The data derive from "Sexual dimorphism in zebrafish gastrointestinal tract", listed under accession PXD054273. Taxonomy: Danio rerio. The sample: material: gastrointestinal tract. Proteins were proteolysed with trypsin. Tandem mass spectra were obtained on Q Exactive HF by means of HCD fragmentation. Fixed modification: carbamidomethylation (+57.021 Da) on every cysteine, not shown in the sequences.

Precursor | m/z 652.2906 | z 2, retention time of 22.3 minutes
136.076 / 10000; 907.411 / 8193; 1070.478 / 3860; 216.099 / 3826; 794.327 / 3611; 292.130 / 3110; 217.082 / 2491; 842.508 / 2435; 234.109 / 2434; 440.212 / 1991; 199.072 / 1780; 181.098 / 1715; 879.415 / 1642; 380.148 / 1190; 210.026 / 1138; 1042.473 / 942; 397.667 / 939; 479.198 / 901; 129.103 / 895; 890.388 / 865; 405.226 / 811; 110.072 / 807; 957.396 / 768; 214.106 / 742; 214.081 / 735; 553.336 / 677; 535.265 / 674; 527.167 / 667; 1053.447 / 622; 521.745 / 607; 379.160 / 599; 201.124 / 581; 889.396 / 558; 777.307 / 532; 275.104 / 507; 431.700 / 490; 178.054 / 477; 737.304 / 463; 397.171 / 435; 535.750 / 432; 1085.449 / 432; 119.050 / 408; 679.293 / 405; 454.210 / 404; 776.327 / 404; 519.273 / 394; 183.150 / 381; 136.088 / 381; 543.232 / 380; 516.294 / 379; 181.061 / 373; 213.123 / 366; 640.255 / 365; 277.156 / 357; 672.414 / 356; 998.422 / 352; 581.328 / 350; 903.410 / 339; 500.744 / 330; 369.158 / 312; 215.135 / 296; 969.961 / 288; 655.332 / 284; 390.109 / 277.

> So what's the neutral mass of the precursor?
1302.567 Da, the result of (m/z minus 1.00728) times 2.

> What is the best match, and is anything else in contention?
GPLHNCDIYQS [0.99]

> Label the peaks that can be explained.
234.109 is y2, 397.171 is y3, 405.226 is b4, 519.273 is b5, 679.293 is b6, 794.327 is b7, 397.667 is b7++, 907.411 is b8, 454.210 is b8++, 1070.478 is b9, 216.099 is y2-H2O, 217.082 is y2-NH3, 379.160 is y3-H2O, 380.148 is y3-NH3, 777.307 is b7-NH3, 889.396 is b8-H2O, 890.388 is b8-NH3, 1053.447 is b9-NH3, 879.415 is a8, 277.156 is IY internal, 292.130 is YQ internal, 390.109 is NCD internal, 527.167 is HNCD internal, 737.304 is PLHNCD internal, 110.072 is immonium H, 136.076 is immonium Y